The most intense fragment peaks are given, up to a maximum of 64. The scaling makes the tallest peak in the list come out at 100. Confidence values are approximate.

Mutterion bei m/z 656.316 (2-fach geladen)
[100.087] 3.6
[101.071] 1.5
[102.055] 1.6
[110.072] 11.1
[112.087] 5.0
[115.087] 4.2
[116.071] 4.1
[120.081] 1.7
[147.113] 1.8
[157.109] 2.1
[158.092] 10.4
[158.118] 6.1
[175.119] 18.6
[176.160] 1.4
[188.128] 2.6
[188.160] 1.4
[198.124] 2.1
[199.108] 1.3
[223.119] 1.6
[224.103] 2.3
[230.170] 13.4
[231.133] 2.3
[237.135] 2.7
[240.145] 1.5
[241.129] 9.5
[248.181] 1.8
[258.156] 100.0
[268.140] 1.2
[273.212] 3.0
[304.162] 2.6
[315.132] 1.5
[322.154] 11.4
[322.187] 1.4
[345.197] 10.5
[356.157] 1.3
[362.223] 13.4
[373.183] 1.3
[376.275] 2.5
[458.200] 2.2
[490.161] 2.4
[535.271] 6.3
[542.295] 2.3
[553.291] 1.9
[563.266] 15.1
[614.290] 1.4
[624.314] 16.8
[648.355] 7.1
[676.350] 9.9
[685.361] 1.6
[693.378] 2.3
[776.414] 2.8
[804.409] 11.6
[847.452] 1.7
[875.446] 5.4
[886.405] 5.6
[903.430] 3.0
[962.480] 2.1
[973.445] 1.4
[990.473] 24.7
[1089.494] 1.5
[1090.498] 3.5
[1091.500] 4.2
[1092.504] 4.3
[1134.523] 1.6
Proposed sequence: [+229.1629]-DW[+31.9898]LQADM[+15.9949]R (prob. 90%)
Molecular formula: C52[13C]4H87N14[15N]O19S
Theoretical neutral mass: 1310.6128 Da
Explained intensity: 70%
Bonds covered: 7 of 7
Source protein: Solute carrier family 12 member 2 (Slc12a2, P55012)
Location: 884-891
Labelled peaks: 258.156 y2-CH4SO | 990.473 b6 | 175.119 y1 | 624.314 prec-CH4SO²⁺ | 563.266 b2 | 230.170 whole tag | 804.409 b4 | 322.154 y2 | 345.197 b1 | 158.092 y1-NH3 | 676.350 b3 | 648.355 a3 | 535.271 a2 | 875.446 b5 | 112.087 imm. R-NH3 | 903.430 y7-CH4SO | 776.414 a4 | 157.109 y1-H2O | 962.480 a6 | 847.452 a5 | 685.361 y6-CH4SO | 101.071 imm. Q | 315.132 internal-QAD | 973.445 b6-NH3 | 373.183 y3-CH4SO

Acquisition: The sample analysed here came from Mus musculus. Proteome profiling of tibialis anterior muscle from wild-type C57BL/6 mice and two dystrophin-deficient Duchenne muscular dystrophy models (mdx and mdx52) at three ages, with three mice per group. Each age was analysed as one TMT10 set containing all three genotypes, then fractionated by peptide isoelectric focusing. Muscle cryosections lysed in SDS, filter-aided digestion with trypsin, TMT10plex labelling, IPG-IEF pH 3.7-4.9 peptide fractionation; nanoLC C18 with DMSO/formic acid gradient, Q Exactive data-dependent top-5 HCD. enzyme=trypsin. Instrument = Q Exactive; fragmentation = HCD.